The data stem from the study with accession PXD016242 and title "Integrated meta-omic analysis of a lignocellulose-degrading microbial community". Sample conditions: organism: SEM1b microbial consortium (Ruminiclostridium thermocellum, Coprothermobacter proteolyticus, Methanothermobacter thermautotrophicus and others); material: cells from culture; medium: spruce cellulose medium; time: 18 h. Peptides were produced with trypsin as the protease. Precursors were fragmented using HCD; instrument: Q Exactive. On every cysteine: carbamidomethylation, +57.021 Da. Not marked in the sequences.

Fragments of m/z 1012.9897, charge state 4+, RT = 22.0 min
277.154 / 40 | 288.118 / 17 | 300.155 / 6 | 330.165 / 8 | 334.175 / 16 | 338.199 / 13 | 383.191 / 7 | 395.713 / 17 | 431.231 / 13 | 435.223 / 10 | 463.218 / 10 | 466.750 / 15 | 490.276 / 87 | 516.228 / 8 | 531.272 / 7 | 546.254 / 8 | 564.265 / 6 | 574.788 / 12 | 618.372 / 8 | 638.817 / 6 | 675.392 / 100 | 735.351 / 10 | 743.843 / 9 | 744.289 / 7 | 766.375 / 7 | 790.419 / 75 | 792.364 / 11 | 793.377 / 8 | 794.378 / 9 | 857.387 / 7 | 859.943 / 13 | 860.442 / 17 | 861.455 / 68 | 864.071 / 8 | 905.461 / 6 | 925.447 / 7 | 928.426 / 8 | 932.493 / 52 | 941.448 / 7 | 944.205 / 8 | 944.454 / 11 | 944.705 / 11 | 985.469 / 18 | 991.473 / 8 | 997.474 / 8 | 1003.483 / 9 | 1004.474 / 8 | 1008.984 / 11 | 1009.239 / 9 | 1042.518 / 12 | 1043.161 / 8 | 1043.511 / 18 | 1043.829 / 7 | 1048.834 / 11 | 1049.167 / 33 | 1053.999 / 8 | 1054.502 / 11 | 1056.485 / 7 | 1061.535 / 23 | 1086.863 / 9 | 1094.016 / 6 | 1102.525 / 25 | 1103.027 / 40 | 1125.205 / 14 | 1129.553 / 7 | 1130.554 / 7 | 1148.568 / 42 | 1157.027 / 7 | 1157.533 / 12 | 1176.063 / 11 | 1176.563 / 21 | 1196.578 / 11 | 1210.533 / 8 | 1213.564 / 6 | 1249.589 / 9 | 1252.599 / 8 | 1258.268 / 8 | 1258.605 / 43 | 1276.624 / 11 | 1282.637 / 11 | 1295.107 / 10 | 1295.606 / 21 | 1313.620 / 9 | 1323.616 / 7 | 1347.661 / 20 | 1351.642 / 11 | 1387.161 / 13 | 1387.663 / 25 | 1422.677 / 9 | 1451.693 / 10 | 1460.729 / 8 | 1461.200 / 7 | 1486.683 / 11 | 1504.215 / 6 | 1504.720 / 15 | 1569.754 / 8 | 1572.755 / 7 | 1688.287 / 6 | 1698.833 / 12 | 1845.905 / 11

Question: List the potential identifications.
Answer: YLGETIDIHSGGQDLVFPHHENEIAQSEAAN(deam)GKPFAR
Assignment confidence: 99%

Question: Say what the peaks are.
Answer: 675.392 y6+; 490.276 y4+; 790.419 y7+; 861.455 y8+; 932.493 y9+; 1258.605 y12-H2O+; 1148.568 y11+; 277.154 b2+; 1103.027 y20++ isotope; 1049.167 y29+++ isotope; 1102.525 y20++; 1387.663 b25++ isotope; 1061.535 y10+; 1176.563 y21++ isotope; 1295.606 b23++ isotope; 1347.661 y13+; 985.469 y18++; 395.713 y7++; 288.118 internal GET; 334.175 b3+; 1504.720 y28++ isotope; 466.750 y9++; 338.199 y6++; 431.231 y8++; 1387.161 b25++; 1698.833 b16+; 574.788 y11++; 1042.518 b9+; 1276.624 y12+; 1845.905 b17+; 1176.063 y21++; 1486.683 b14+; 1054.502 y19++ isotope; 1048.834 y29+++; 1351.642 b24++; 1451.693 y27-H2O++; 1295.107 b23++; 735.351 y20+++; 435.223 a4+; 463.218 b4+; 743.843 b14++; 1258.268 y35+++; 618.372 y5+; 1053.999 y19++; 330.165 internal TID; 546.254 b5-H2O+; 1130.554 y11-H2O+; 531.272 y10++; 1129.553 b10+; 1572.755 y29++; 564.265 b5+; 1094.016 y20-NH3++; 1504.215 y28++; 300.155 internal LGE; 638.817 y12++; 905.461 b8+

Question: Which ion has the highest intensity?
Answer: The identity of the m/z 675.392 peak is y6+: the last 6 residues (GKPFAR), charge 1+.

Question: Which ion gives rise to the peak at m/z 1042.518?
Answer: The peak at m/z 1042.518 is b9+: the first 9 residues (YLGETIDIH), charge 1+.

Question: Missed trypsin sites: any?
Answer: No site was missed.